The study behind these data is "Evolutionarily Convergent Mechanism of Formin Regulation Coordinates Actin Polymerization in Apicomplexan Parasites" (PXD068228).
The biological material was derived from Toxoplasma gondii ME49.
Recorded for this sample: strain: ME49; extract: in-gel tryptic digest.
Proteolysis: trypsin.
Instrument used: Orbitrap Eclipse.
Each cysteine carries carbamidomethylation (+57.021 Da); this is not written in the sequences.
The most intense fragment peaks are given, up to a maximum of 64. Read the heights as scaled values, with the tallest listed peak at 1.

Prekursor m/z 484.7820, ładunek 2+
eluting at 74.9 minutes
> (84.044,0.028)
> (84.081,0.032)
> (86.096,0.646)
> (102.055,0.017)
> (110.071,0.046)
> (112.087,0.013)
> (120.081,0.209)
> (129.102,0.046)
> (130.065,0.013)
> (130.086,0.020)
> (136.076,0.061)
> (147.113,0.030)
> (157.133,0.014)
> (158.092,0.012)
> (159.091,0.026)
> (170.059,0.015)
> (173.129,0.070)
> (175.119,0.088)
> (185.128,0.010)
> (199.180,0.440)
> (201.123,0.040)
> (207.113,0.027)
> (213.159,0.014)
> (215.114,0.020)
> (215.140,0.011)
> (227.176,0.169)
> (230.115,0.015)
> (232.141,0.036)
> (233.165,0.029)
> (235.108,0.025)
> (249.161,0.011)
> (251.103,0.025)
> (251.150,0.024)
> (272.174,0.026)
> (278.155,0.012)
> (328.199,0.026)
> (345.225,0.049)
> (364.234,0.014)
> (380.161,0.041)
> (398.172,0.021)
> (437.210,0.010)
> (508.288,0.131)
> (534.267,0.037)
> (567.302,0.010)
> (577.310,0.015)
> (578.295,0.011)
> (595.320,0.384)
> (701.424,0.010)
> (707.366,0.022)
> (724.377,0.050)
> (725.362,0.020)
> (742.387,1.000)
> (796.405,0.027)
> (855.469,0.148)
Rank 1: LLFSYIGR (prob. 99%)
Mods: none
Elemental formula: C47H73N11O11
Theoretical neutral mass: 967.5491 Da
Mass error: +0.4 ppm
Backbone bonds with an ion: 7 of 7
Species: Toxoplasma gondii
Order not fixed by the main ion series: none
Peaks accounted for:
> (84.044,0.028) = none
> (84.081,0.032) = none
> (86.096,0.646) = immonium L/I
> (102.055,0.017) = none
> (110.071,0.046) = none
> (112.087,0.013) = immonium R-NH3
> (120.081,0.209) = immonium F
> (129.102,0.046) = none
> (130.065,0.013) = none
> (130.086,0.020) = none
> (136.076,0.061) = immonium Y
> (147.113,0.030) = none
> (157.133,0.014) = none
> (158.092,0.012) = y1-NH3+
> (159.091,0.026) = none
> (170.059,0.015) = none
> (173.129,0.070) = none
> (175.119,0.088) = y1+
> (185.128,0.010) = none
> (199.180,0.440) = a2+
> (201.123,0.040) = none
> (207.113,0.027) = int. FS-CO
> (213.159,0.014) = none
> (215.114,0.020) = y2-NH3+
> (215.140,0.011) = none
> (227.176,0.169) = b2+
> (230.115,0.015) = none
> (232.141,0.036) = y2+
> (233.165,0.029) = none
> (235.108,0.025) = int. FS
> (249.161,0.011) = none
> (251.103,0.025) = int. SY
> (251.150,0.024) = none
> (272.174,0.026) = none
> (278.155,0.012) = none
> (328.199,0.026) = y3-NH3+
> (345.225,0.049) = y3+
> (364.234,0.014) = none
> (380.161,0.041) = int. FSY-H2O
> (398.172,0.021) = int. FSY
> (437.210,0.010) = none
> (508.288,0.131) = y4+
> (534.267,0.037) = none
> (567.302,0.010) = none
> (577.310,0.015) = y5-H2O+
> (578.295,0.011) = y5-NH3+
> (595.320,0.384) = y5+
> (701.424,0.010) = none
> (707.366,0.022) = none
> (724.377,0.050) = y6-H2O+
> (725.362,0.020) = y6-NH3+
> (742.387,1.000) = y6+
> (796.405,0.027) = none
> (855.469,0.148) = y7+